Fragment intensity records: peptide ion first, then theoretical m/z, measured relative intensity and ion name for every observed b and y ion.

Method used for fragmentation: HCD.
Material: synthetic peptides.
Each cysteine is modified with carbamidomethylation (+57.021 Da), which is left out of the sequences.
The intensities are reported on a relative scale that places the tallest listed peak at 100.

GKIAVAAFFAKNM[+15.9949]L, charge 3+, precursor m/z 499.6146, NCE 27
132.102 [11] [y1]
186.124 [21] [b2]
270.679 [3] [b6^2+]
279.137 [4] [y2]
296.660 [3] [y5^2+]
299.208 [8] [b3]
306.197 [9] [b7^2+]
370.194 [30] [y6^2+]
370.245 [10] [b4]
379.732 [3] [b8^2+]
393.180 [15] [y3]
443.728 [13] [y7^2+]
453.266 [1] [b9^2+]
469.313 [18] [b5]
479.247 [1] [y8^2+]
521.275 [35] [y4]
540.350 [36] [b6]
552.832 [4] [b11^2+]
592.312 [96] [y5]
609.853 [19] [b12^2+]
611.388 [100] [b7]
683.371 [9] [b13^2+]
739.381 [70] [y6]
758.456 [45] [b8]
886.449 [12] [y7]
905.524 [5] [b9]
957.486 [3] [y8]
976.561 [2] [b10]
1028.523 [1] [y9]
1104.656 [1] [b11]

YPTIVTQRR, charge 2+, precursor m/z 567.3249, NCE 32
175.119 [35] [y1]
261.123 [13] [b2]
330.201 [3] [y5^2+]
331.220 [1] [y2]
362.171 [12] [b3]
386.743 [5] [y6^2+]
437.267 [12] [y7^2+]
459.279 [3] [y3]
475.255 [4] [b4]
485.793 [100] [y8^2+]
560.326 [11] [y4]
574.324 [4] [b5]
659.395 [15] [y5]
772.479 [7] [y6]
803.430 [1] [b7]
873.526 [16] [y7]
959.531 [15] [b8]
970.579 [2] [y8]

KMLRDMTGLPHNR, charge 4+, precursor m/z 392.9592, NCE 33
175.119 [59] [y1]
213.614 [18] [y3^2+]
262.140 [77] [y4^2+]
289.162 [27] [y2]
318.682 [1] [y5^2+]
347.193 [2] [y6^2+]
426.221 [54] [y3]
437.231 [4] [y11^3+]
463.237 [2] [y8^2+]
467.236 [4] [b8^2+]
480.911 [7] [y12^3+]
523.274 [100] [y4]
636.358 [2] [y5]
655.343 [3] [y11^2+]
693.379 [6] [y6]
794.427 [3] [y7]
933.464 [3] [b8]

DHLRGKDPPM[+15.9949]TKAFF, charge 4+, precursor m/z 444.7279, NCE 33
166.086 [100] [y1]
253.093 [38] [b2]
261.643 [3] [b4^2+]
274.812 [9] [b7^3+]
290.154 [1] [b5^2+]
307.163 [25] [b8^3+]
313.155 [10] [y2]
339.514 [10] [b9^3+]
354.201 [28] [b6^2+]
366.177 [4] [b3]
388.526 [1] [b10^3+]
411.714 [74] [b7^2+]
429.215 [7] [y7^2+]
460.241 [34] [b8^2+]
464.907 [3] [b12^3+]
477.741 [6] [y8^2+]
488.586 [9] [b13^3+]
508.606 [3] [y13^3+]
508.767 [3] [b9^2+]
512.287 [11] [y4]
522.278 [10] [b4]
537.608 [3] [b14^3+]
554.292 [1] [y14^3+]
579.300 [2] [b5]
582.285 [4] [b10^2+]
613.334 [11] [y5]
632.809 [5] [b11^2+]
696.856 [4] [b12^2+]
707.395 [8] [b6]
732.375 [3] [b13^2+]
760.370 [3] [y6]
762.406 [1] [y13^2+]
822.422 [19] [b7]
857.423 [1] [y7]
919.474 [1] [b8]

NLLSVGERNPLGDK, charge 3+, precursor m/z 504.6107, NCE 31
147.113 [19] [y1]
228.134 [14] [b2]
262.140 [3] [y2]
265.153 [2] [y5^2+]
319.161 [8] [y3]
341.218 [5] [b3]
428.250 [4] [b4]
432.245 [2] [y4]
464.746 [1] [y8^2+]
493.257 [27] [y9^2+]
529.298 [3] [y5]
542.791 [13] [y10^2+]
584.340 [1] [b6]
586.307 [62] [y11^2+]
642.849 [100] [y12^2+]
643.341 [61] [y6]
699.391 [8] [y13^2+]
985.506 [5] [y9]
1084.575 [1] [y10]
1171.607 [1] [y11]

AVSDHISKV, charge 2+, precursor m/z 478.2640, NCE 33
118.086 [13] [y1]
171.113 [54] [b2]
246.181 [15] [y2]
258.145 [4] [b3]
292.182 [11] [y5^2+]
333.213 [20] [y3]
349.695 [5] [y6^2+]
373.172 [1] [b4]
393.211 [33] [y7^2+]
419.725 [3] [b8^2+]
442.745 [16] [y8^2+]
446.297 [16] [y4]
510.231 [28] [b5]
583.356 [29] [y5]
623.315 [21] [b6]
698.383 [11] [y6]
710.347 [13] [b7]
785.415 [100] [y7]
838.442 [6] [b8]
884.484 [7] [y8]

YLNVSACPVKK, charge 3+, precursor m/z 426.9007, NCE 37
147.113 [22] [y1]
236.168 [4] [y4^2+]
275.208 [65] [y2]
277.155 [27] [b2]
316.183 [5] [y5^2+]
351.702 [1] [y6^2+]
374.276 [11] [y3]
391.198 [24] [b3]
395.218 [8] [y7^2+]
444.752 [2] [y8^2+]
471.329 [100] [y4]
490.266 [3] [b4]
577.298 [1] [b5]
631.360 [21] [y5]
648.335 [1] [b6]
702.397 [18] [y6]
789.429 [68] [y7]
888.497 [8] [y8]
1002.540 [3] [y9]

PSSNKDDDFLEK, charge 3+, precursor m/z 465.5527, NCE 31
147.113 [60] [y1]
185.092 [20] [b2]
276.155 [27] [y2]
315.148 [12] [b6^2+]
372.662 [10] [b7^2+]
386.167 [9] [b4]
389.239 [12] [y3]
430.175 [15] [b8^2+]
503.709 [9] [b9^2+]
505.245 [11] [y8^2+]
536.308 [22] [y4]
560.251 [4] [b10^2+]
562.267 [15] [y9^2+]
605.783 [26] [y10^2+]
649.299 [100] [y11^2+]
651.335 [16] [y5]
766.362 [21] [y6]
859.343 [6] [b8]
881.389 [28] [y7]
1006.411 [10] [b9]
1009.484 [6] [y8]